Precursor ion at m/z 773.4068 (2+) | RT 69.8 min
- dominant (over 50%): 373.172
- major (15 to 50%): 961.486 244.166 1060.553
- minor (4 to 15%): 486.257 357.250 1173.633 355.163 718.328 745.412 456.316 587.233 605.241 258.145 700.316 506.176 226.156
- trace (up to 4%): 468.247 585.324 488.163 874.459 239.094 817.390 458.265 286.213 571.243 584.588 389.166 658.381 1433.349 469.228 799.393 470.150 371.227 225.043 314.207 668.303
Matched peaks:
- 244.166: y2 +PK
- 357.250: y3 +L
- 456.316: y4 +V
- 658.381: y6 +SD
- 745.412: y7 +S
- 874.459: y8 +E
- 961.486: y9 +S
- 1060.553: y10 +V
- 1173.633: y11 +L
- 373.172: b3 +DGK[Lactyl]
- 486.257: b4 +L
- 585.324: b5 +V
- 226.156: y2-H2O
- 355.163: b3-H2O
- 468.247: b4-H2O
- 469.228: b4-NH3
- 258.145: int(GK[Lactyl])
- 286.213: int(K[Lactyl]L-CO)
- 314.207: int(K[Lactyl]L)
- 371.227: int(GK[Lactyl]L)
- 389.166: int(SSDV)
Putative peptide: DGK[Lactyl]LVSESSDVLPK, likely, 75%
Precursor neutral mass: 1544.799 Da

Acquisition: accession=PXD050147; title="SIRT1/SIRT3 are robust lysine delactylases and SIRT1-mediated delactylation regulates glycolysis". This sample is of Homo sapiens origin. Conditions of this sample: strain: HepG2; material: cells; health: hepatoblastoma; genotype: SIRT1 knockout; extract: lysine lactylation peptide enrichment (pan anti-Kla). The protease used was trypsin. Peptides were fragmented with HCD and the spectra were recorded on Q Exactive HF.